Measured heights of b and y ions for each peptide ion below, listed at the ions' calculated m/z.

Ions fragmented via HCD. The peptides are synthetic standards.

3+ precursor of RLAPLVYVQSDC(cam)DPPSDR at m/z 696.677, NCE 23
175.119[0.04] y1
237.619[0.01] y4 2+
270.192[0.01] b2
286.145[0.40] y5 2+
290.146[0.04] y2
325.721[0.05] b6 2+
341.230[0.09] b3
343.659[0.01] y6 2+
377.178[0.03] y3
407.253[0.33] b7 2+
423.674[0.07] y7 2+
456.787[0.30] b8 2+
474.231[0.13] y4
481.188[0.03] y8 2+
520.816[0.04] b9 2+
524.704[0.09] y9 2+
551.366[0.15] b5
564.332[0.12] b10 2+
571.283[1.00] y5
588.733[0.14] y10 2+
621.846[0.02] b11 2+
638.267[0.09] y11 2+
650.435[0.86] b6
686.310[0.15] y6
701.861[0.03] b12 2+
719.799[0.05] y12 2+
759.375[0.04] b13 2+
769.333[0.01] y13 2+
807.901[0.03] b14 2+
813.498[0.79] b7
846.341[0.16] y7
856.427[0.01] b15 2+
874.401[0.01] y15 2+
899.943[0.02] b16 2+
912.567[0.33] b8
957.457[0.01] b17 2+
961.368[0.20] y8
1040.625[0.16] b9
1048.400[0.43] y9
1127.657[0.03] b10
1176.459[0.26] y10
1242.684[0.04] b11
1275.527[0.04] y11
1402.715[0.01] b12
1438.590[0.02] y12
1517.742[0.10] b13

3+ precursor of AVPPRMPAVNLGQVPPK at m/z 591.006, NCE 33
147.113[0.14] y1
171.113[0.15] b2
244.166[0.16] y2
268.166[0.02] b3
341.218[1.00] y3
375.210[0.09] b7 2+
440.287[0.07] y4
517.284[0.05] b10 2+
625.367[0.23] y6
652.360[0.02] b6
738.451[0.08] y7
749.413[0.12] b7
752.427[0.17] y14 2+
764.427[0.02] b15 2+
800.953[0.45] y15 2+
852.494[0.11] y8
951.562[0.02] y9
1033.561[0.05] b10

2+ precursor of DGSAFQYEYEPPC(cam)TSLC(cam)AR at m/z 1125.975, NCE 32
173.056[0.01] b2
175.119[0.02] y1
246.156[0.02] y2
260.088[0.03] b3
331.125[0.06] b4
406.187[0.03] y3
478.193[0.05] b5
519.271[0.02] y4
531.247[0.04] y9 2+
606.303[0.03] y5
707.350[0.03] y6
769.315[0.04] b7
867.381[0.01] y7
898.358[0.03] b8
964.434[0.06] y8
1061.487[1.00] y9
1190.529[0.13] y10
1353.593[0.13] y11
1482.635[0.12] y12
1645.698[0.09] y13
1773.757[0.02] y14
1920.825[0.01] y15

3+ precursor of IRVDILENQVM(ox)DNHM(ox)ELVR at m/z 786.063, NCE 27
175.119[0.96] y1
270.192[0.10] b2
274.187[0.30] y2
387.271[0.38] y3
400.708[0.34] y6 2+
420.253[0.08] b7 2+
457.729[0.66] y7 2+
477.274[0.24] b8 2+
484.288[0.61] b4
515.243[0.30] y8 2+
516.314[0.25] y4
541.304[0.76] b9 2+
588.760[0.57] y9 2+
590.838[0.25] b10 2+
597.372[0.38] b5
638.295[0.36] y10 2+
663.349[0.51] y5
664.356[0.24] b11 2+
702.324[0.15] y11 2+
710.456[0.59] b6
800.408[0.36] y6
823.867[0.13] y13 2+
839.499[1.00] b7
847.420[0.37] b14 2+
880.409[0.17] y14 2+
914.451[0.21] y7
920.938[0.10] b15 2+
936.951[0.30] y15 2+
953.541[0.44] b8
985.459[0.28] b16 2+
994.464[0.19] y16 2+
1029.478[0.35] y8
1042.001[0.25] b17 2+
1043.998[0.19] y17 2+
1081.600[0.69] b9
1091.535[0.31] b18 2+
1176.514[0.77] y9
1180.668[0.37] b10
1275.582[0.10] y10
1327.704[0.16] b11
1442.731[0.31] b12
1556.774[0.09] b13

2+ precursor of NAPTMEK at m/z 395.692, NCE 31
147.113[0.40] y1
186.087[0.23] b2
276.155[0.09] y2
303.152[0.56] y5 2+
407.196[0.22] y3
508.244[0.41] y4
605.296[1.00] y5

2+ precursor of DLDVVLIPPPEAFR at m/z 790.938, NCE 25
175.119[0.01] y1
229.118[0.01] b2
322.187[0.01] y2
344.145[0.08] b3
393.224[0.01] y3
407.216[0.01] y7 2+
443.214[0.12] b4
463.758[0.01] y8 2+
542.282[0.18] b5
619.320[0.01] y5
655.366[0.34] b6
716.373[0.02] y6
768.450[0.15] b7
813.425[1.00] y7
865.503[0.01] b8
926.509[0.11] y8
1039.594[0.10] y9
1138.662[0.04] y10
1237.730[0.01] y11
1352.757[0.01] y12

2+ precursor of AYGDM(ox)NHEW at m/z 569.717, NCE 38
205.097[0.27] y1
235.108[0.59] b2
292.129[0.11] b3
334.140[0.06] y2
366.642[0.04] y5 2+
403.150[0.05] b7 2+
407.156[0.04] b4
424.156[0.05] y6 2+
452.666[0.02] y7 2+
471.199[0.82] y3
534.198[0.12] y8 2+
585.242[0.27] y4
732.277[0.23] y5
805.293[0.12] b7
847.304[0.16] y6
904.325[1.00] y7
934.336[0.02] b8
1067.389[0.04] y8

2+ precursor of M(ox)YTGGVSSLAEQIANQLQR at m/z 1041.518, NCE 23
175.119[0.63] y1
303.178[0.42] y2
311.106[0.21] b2
412.154[0.22] b3
416.262[0.41] y3
544.320[0.34] y4
625.265[0.61] b6
658.363[0.84] y5
712.297[0.38] b7
729.400[1.00] y6
886.469[0.38] y17 2+
912.413[0.47] b9
970.543[0.45] y8
983.450[0.25] b10
1099.585[0.77] y9
1170.623[0.83] y10
1240.551[0.12] b12
1283.707[0.24] y11
1353.635[0.39] b13
1370.739[0.27] y12
1424.673[0.36] b14
1670.882[0.12] y16

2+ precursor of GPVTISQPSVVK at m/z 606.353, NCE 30
147.113[0.06] y1
155.081[0.64] b2
246.181[0.08] y2
254.150[0.27] b3
345.250[0.01] y3
355.198[0.18] b4
432.282[0.01] y4
468.282[0.06] b5
529.334[0.47] y5
555.314[0.01] b6
577.843[0.04] y11 2+
657.393[0.08] y6
683.372[0.02] b7
744.425[0.90] y7
857.509[0.49] y8
958.557[1.00] y9
966.525[0.01] b10
1057.625[0.20] y10

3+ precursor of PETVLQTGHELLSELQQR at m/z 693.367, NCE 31
175.119[0.12] y1
227.103[0.91] b2
303.178[0.07] y2
328.150[0.36] b3
380.701[0.02] y6 2+
427.219[0.17] b4
431.236[0.15] y3
482.248[0.16] b9 2+
540.303[0.08] b5
544.320[0.23] y4
546.770[0.52] b10 2+
603.312[0.32] b11 2+
626.836[0.12] y10 2+
655.347[0.09] y11 2+
659.854[0.08] b12 2+
668.361[0.05] b6
673.363[0.17] y5
703.370[0.02] b13 2+
705.870[0.19] y12 2+
760.395[0.66] y6
767.891[0.04] b14 2+
769.409[0.02] b7
769.900[0.13] y13 2+
824.433[0.02] b15 2+
826.430[0.54] b8
826.442[0.54] y14 2+
873.479[0.40] y7
875.976[0.24] y15 2+
926.500[1.00] y16 2+
986.563[0.26] y8
991.021[0.37] y17 2+
1115.605[0.19] y9
1205.616[0.03] b11
1252.664[0.05] y10
1309.686[0.07] y11
1410.734[0.06] y12

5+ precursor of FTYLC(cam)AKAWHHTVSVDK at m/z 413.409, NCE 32
147.113[0.99] y1
249.123[0.23] b2
262.140[1.00] y2
361.208[0.25] y3
393.211[0.19] y7 2+
448.240[0.74] y4
461.741[0.05] y8 2+
513.589[0.05] y13 3+
547.309[0.06] y5
648.356[0.26] y6
654.346[0.07] y11 2+
689.865[0.09] y12 2+
769.880[0.09] y13 2+
785.415[0.18] y7

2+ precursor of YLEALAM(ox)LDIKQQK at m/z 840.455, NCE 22
147.113[0.39] y1
275.171[0.32] y2
277.155[0.43] b2
403.230[0.54] y3
406.197[0.27] b3
477.234[0.59] b4
531.325[0.69] y4
590.318[0.37] b5
602.342[0.22] y10 2+
637.860[0.38] y11 2+
644.409[0.62] y5
661.356[0.25] b6
702.382[0.68] y12 2+
703.373[0.26] b12 2+
758.924[0.19] y13 2+
759.436[0.58] y6
767.403[0.18] b13 2+
872.520[0.37] y7
921.475[0.15] b8
1019.555[0.54] y8
1036.502[0.42] b9
1090.593[1.00] y9
1149.586[0.31] b10
1203.677[0.29] y10
1274.714[0.21] y11
1403.756[0.10] y12
1405.740[0.22] b12
1533.798[0.11] b13